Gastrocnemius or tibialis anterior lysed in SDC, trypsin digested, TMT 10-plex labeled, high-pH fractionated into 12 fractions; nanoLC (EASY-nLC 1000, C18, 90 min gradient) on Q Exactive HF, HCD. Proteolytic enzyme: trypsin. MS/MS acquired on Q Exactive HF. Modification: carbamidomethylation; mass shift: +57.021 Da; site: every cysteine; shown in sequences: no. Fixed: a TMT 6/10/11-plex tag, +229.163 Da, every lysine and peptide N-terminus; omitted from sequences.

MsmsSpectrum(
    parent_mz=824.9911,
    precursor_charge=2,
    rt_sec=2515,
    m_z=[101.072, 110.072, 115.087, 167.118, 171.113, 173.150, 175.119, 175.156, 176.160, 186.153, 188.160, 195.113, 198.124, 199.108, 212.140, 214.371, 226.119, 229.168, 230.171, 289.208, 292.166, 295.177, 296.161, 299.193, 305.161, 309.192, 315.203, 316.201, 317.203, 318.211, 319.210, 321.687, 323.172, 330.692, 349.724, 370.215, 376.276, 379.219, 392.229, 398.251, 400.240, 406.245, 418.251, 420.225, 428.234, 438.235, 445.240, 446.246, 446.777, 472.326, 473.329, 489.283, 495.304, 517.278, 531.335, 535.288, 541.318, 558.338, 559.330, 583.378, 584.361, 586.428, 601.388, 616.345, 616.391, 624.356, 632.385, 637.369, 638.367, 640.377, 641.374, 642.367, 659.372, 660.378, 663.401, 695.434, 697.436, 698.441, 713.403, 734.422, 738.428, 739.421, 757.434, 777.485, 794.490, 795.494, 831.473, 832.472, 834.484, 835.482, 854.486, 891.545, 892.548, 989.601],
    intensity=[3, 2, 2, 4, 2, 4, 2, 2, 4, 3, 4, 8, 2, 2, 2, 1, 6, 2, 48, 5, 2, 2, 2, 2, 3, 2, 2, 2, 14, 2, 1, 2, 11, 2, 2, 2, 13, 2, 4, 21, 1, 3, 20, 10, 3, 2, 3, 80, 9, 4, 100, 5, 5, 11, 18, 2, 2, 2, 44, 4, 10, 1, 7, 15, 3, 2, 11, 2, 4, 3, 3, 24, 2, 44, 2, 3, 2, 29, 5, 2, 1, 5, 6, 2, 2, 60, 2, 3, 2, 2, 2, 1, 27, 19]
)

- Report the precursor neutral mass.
  The value is 1647.968 Da, the product of (m/z − 1.00728) and 2.

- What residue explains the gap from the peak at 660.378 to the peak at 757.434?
  Delta = 97.056; match: proline (P) (residue mass 97.053).

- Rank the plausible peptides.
  * SEITPPPPQPK, probability 0.99

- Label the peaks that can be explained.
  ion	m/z
y1	376.276
y2	473.329
y3	601.388
y4	698.441
y5	795.494
y5²⁺	398.251
y6	892.548
y6²⁺	446.777
y7	989.601
y7²⁺	495.304
b1	317.203
b2	446.246
b3	559.330
b4	660.378
b5	757.434
b6	854.486
y3-H2O	583.378
y3-NH3	584.361
b2-H2O	428.234
b3-H2O	541.318
b4-H2O	642.367
b5-H2O	739.421
a1	289.208
a2	418.251
a3	531.335
a4	632.385
internal PP-CO	167.118
internal TP-CO	171.113
internal PP	195.113
internal PQ-CO	198.124
internal TP	199.108
internal PQ	226.119
internal PPP	292.166
internal TPP	296.161
internal PPQ	323.172
internal PPPQ	420.225
internal PPPPQ	517.278
immonium Q	101.072
intact tag	230.171